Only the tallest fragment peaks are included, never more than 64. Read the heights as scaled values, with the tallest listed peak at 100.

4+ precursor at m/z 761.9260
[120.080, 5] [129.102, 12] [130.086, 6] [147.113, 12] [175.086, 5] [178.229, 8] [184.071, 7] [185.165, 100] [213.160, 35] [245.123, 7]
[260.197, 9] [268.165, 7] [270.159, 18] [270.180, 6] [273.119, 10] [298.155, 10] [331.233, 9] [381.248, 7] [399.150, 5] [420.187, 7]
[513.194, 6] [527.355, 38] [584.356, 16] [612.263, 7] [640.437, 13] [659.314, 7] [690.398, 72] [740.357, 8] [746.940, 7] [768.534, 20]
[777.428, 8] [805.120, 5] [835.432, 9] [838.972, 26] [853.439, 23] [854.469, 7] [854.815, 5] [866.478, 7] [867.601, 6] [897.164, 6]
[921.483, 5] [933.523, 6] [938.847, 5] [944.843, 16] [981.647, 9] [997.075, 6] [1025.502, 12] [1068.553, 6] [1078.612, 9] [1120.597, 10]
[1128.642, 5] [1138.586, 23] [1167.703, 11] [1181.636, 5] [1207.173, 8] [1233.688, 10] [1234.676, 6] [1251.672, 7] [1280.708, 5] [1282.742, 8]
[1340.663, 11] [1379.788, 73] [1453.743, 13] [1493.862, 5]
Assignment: VLGSGAFGTVYKGIW[+15.9949]IPDGENVKIPVAIK 0.70 / something unlisted 0.30
Measured neutral mass: 3043.675 Da
Ion assignments:
147.113: y1
260.197: y2
331.233: y3
527.355: y5
640.437: y6
768.534: y7
867.601: y8
981.647: y9
1167.703: y11
584.356: y11(2+)
1282.742: y12
1379.788: y13
690.398: y13(2+)
746.940: y14(2+)
997.075: y18(2+)
1078.612: y19(2+)
1207.173: y22(2+)
805.120: y22(3+)
1280.708: y23(2+)
944.843: y27(3+)
213.160: b2
270.180: b3
129.102: y1-H2O
130.086: y1-NH3
838.972: y15-H2O(2+)
185.165: a2
268.165: int(PVA)
273.119: int(GSGA)
381.248: int(IPVA)
399.150: int(PDGE)
513.194: int(PDGEN)
612.263: int(PDGENV)
120.080: Imm-F

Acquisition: Species: Homo sapiens. Recorded for this sample: material: ErbB2 immunoprecipitate, gel band. Cleavage enzyme: trypsin. Fragmentation was carried out by HCD, with Orbitrap Fusion as the instrument.